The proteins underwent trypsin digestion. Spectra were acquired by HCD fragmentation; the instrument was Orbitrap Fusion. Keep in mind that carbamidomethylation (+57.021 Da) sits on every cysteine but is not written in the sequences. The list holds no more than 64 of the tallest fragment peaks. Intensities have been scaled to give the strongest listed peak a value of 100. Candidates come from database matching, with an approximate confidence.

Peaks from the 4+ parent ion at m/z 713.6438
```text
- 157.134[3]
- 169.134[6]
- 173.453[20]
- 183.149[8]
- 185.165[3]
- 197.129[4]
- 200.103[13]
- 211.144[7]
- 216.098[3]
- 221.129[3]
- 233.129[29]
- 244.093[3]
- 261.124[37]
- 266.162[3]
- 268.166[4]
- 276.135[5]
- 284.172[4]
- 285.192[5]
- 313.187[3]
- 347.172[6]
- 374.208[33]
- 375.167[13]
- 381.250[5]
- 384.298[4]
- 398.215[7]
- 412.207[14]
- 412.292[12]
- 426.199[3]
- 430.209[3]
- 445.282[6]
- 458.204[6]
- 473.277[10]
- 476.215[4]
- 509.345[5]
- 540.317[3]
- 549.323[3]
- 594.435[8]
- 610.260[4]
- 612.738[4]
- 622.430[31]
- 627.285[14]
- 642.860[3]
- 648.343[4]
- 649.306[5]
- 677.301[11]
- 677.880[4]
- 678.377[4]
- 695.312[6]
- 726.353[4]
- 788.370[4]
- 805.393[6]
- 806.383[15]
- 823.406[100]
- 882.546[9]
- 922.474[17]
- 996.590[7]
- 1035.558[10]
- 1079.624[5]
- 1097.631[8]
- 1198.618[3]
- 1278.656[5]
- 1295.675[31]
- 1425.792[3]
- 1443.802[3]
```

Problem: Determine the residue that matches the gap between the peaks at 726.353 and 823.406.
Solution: The difference is 97.053, which corresponds to proline (P), residue mass 97.053.

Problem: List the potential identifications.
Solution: KLGLPLPYNTFGAAIPYLVPVNDNHK - firm

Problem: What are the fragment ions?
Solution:
284.172  y2
398.215  y3
627.285  y5
726.353  y6
823.406  y7
412.207  y7 2+
922.474  y8
1035.558  y9
1198.618  y10
1295.675  y11
648.343  y11 2+
412.292  b4
509.345  b5
622.430  b6
882.546  b8
996.590  b9
1097.631  b10
549.323  b10 2+
1443.802  b14
266.162  y2-H2O
610.260  y5-NH3
805.393  y7-H2O
806.383  y7-NH3
1278.656  y11-NH3
1079.624  b10-H2O
540.317  b10-H2O 2+
642.860  b12-NH3 2+
677.880  b13-H2O 2+
678.377  b13-NH3 2+
1425.792  b14-H2O
384.298  a4
594.435  a6
169.134  int(VP-CO)
183.149  int(LP-CO)
197.129  int(VP)
200.103  int(GAA)
211.144  int(LP)
216.098  int(NT)
233.129  int(PY-CO)
261.124  int(PY)
268.166  int(GLP)
276.135  int(FGA)
313.187  int(GAAI)
347.172  int(FGAA)
374.208  int(LPY)
375.167  int(PYN)
381.250  int(LGLP)
426.199  int(PVND)
473.277  int(PYLV)
476.215  int(PYNT)
677.301  int(PVNDNH)

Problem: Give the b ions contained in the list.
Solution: b4, b5, b6, b8, b9, b10 and b14.

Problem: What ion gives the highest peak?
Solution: The m/z 823.406 peak is y7, meaning the last 7 residues (PVNDNHK), charge 1+.

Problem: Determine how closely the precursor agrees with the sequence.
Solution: Calculated m/z: 713.6431; error: +1.0 ppm.